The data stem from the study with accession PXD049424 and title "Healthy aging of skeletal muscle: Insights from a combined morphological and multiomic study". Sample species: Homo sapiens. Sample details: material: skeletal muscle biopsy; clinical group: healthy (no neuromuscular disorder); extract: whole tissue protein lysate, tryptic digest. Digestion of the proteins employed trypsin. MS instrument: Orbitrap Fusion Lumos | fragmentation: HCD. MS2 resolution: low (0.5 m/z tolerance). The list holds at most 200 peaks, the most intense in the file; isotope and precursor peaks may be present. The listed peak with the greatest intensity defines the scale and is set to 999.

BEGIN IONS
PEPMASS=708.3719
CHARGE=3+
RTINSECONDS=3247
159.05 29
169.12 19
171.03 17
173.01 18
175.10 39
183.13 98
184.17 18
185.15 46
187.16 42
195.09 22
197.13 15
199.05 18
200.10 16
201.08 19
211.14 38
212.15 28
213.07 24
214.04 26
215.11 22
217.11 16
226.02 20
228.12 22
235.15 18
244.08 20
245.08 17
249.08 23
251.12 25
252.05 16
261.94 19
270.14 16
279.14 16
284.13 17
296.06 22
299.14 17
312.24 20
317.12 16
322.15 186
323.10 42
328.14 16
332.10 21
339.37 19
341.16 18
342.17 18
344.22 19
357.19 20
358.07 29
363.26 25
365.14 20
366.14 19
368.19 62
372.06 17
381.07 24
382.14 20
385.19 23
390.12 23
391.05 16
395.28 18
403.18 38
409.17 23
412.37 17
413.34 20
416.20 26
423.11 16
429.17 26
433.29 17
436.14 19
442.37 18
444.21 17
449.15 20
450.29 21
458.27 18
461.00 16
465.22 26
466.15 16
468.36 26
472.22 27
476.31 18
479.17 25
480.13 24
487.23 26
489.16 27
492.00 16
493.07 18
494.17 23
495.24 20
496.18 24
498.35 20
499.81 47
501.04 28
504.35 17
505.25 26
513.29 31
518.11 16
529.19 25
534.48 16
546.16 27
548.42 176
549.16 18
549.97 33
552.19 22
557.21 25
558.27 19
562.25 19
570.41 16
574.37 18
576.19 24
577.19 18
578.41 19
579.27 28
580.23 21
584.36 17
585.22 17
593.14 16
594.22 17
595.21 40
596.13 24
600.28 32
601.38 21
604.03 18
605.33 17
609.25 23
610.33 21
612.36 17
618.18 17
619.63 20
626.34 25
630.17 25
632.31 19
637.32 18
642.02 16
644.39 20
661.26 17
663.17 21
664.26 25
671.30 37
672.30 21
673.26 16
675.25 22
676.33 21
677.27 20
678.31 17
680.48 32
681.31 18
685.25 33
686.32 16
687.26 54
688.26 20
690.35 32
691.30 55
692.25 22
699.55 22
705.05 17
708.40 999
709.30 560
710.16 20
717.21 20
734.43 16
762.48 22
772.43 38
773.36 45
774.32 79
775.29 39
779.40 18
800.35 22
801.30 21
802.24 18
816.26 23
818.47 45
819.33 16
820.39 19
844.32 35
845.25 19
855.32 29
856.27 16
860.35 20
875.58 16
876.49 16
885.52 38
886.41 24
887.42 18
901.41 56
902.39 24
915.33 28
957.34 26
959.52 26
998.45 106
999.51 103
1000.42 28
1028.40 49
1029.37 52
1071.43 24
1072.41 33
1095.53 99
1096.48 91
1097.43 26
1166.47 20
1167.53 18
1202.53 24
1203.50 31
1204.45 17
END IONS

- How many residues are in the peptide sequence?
  18 residues long.

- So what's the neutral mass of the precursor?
  M = (m/z − 1.00728) × 3 = 2122.094 Da.

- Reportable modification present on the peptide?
  Yes, the following: carbamidomethylation on C4.

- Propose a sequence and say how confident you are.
  #1 PITC(cam)KDELAPPTLHLDFR	99%

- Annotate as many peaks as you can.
  322.15 -> y2 | 548.42 -> y9++ | 998.45 -> y8 | 1095.53 -> y9 | 183.13 -> a2 | 901.41 -> y7 | 687.26 -> y5 | 1028.40 -> b9 | 175.10 -> y1 | 211.14 -> b2 | 844.32 -> b7 | 600.28 -> b5 | 472.22 -> b4 | 902.39 -> y7 isotope | 800.35 -> y6 | 762.48 -> y13++ | 1166.47 -> y10 | 688.26 -> y5 isotope | 845.25 -> b7 isotope | 1167.53 -> y10 isotope | 284.13 -> a3 | 705.05 -> y12++

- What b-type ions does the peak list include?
  b2, b4, b5, b7 and b9.

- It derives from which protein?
  Titin (TTN, Q8WZ42), residues 17735 to 17752.

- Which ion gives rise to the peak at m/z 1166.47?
  Ion: y10. m/z: 1166.47. Corresponds to the last 10 residues (APPTLHLDFR), charge 1+.

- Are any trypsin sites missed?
  1, on the C-terminal side of K5.